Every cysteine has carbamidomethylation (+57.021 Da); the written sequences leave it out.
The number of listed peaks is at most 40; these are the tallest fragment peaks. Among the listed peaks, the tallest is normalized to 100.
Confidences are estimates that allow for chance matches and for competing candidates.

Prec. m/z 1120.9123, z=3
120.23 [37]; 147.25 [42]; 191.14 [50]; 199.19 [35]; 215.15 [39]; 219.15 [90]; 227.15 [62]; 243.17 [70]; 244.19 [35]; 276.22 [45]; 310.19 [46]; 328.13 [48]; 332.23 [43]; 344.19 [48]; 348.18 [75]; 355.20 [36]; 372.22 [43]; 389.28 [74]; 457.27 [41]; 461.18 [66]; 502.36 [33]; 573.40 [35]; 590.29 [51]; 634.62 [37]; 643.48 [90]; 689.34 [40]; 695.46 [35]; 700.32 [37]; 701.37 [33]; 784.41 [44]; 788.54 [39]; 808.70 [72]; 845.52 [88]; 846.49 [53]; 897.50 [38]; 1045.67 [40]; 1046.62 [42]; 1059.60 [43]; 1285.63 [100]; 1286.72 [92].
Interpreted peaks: imm F = 120.23, y1 = 147.25, a2 = 191.14, b2 = 219.15, y2 = 276.22, b3 = 332.23, y3 = 389.28, b4 = 461.18, y4 = 502.36, y5 = 573.40, b5 = 590.29, y12 2+ = 643.48, b6 = 689.34, y7 = 788.54, b14 2+ = 808.70, y8 = 845.52, y8 isotope = 846.49, b9 = 1045.67, y10 = 1059.60, y12 = 1285.63, y12 isotope = 1286.72
Possible peptides:
1. AFLEEVDKLSQQNITMDLPETLGSQAILEK (0.99)
Modified residues: none | Matched intensity: 59% | Bonds covered: 16 of 29 | Measured neutral mass: 3359.715 Da | Residues whose order the peaks leave open: A1-F2, D7-L9, S10-I14, T15-L18, P19-E20, T21-L22, S24-Q25

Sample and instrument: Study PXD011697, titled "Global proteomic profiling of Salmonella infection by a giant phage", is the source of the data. The sample: organism: Salmonella enterica serovar Typhimurium; material: cells; medium: M9CA medium with glucose. Enzyme: trypsin. The data come from Orbitrap Fusion Lumos. Fragment m/z values are accurate only to about 0.5.